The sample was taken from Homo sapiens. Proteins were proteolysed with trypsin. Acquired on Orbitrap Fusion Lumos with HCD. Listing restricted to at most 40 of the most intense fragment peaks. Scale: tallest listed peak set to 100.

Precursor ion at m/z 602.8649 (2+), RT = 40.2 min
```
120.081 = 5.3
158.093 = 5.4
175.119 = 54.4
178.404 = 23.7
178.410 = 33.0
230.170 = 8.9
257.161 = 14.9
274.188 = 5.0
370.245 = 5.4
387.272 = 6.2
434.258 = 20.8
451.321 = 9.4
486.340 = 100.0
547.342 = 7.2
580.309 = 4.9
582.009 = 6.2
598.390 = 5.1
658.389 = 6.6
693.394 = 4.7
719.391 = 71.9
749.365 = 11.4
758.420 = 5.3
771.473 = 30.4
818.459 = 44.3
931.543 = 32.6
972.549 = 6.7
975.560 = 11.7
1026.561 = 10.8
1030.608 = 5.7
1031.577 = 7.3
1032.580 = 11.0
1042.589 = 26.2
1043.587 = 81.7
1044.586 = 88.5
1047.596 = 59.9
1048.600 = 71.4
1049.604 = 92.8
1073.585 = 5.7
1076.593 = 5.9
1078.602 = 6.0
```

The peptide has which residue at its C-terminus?
It is arginine (R).

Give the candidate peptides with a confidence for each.
[+304.2071]-ELGDVLVR
Estimated confidence: 99%

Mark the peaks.
175.119 [y1], 274.188 [y2], 387.272 [y3], 486.340 [y4], 658.389 [y6], 771.473 [y7], 434.258 [b1], 547.342 [b2], 719.391 [b4], 818.459 [b5], 931.543 [b6], 1030.608 [b7], 158.093 [y1-NH3], 257.161 [y2-NH3], 370.245 [y3-NH3]

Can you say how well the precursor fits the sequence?
Calculated m/z 602.8647 implies an error of +0.4 ppm.

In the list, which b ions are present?
b1, b2, b4, b5, b6 and b7.